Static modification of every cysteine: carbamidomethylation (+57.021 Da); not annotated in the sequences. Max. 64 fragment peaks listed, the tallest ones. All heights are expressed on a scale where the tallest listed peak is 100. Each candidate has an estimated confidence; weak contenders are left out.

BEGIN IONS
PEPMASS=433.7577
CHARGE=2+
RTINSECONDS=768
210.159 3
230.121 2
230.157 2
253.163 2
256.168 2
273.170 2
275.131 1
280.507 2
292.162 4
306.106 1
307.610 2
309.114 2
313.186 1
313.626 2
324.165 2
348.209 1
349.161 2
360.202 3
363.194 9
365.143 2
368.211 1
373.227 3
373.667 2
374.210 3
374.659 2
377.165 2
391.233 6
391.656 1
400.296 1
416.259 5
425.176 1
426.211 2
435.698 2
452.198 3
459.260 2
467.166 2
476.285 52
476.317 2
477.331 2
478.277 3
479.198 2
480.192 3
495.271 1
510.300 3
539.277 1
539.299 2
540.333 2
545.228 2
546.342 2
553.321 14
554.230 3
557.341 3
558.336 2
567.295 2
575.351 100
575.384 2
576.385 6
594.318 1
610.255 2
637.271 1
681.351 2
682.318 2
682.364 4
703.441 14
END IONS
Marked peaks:
b2: 292.162
y3: 363.194
b3-H2O: 373.227
b3-NH3: 374.210
b3: 391.233
y4-NH3: 459.260
y4: 476.285
y5-H2O: 557.341
y5-NH3: 558.336
y5: 575.351
y6: 703.441
Top hit: YKVISTR
Reliability: very strong
PTMs: none | Elemental formula: C39H67N11O11 | Calculated mass: 865.5022 Da | Precursor mass error: -1.5 ppm | Intensity explained: 62% | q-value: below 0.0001 | Species: Caulobacter vibrioides

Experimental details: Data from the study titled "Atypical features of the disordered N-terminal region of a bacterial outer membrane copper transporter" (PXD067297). Source organism: Caulobacter vibrioides NA1000. Experimental condition: strain: NA1000; medium: PYE. Cleaved with trypsin. Run on timsTOF Pro.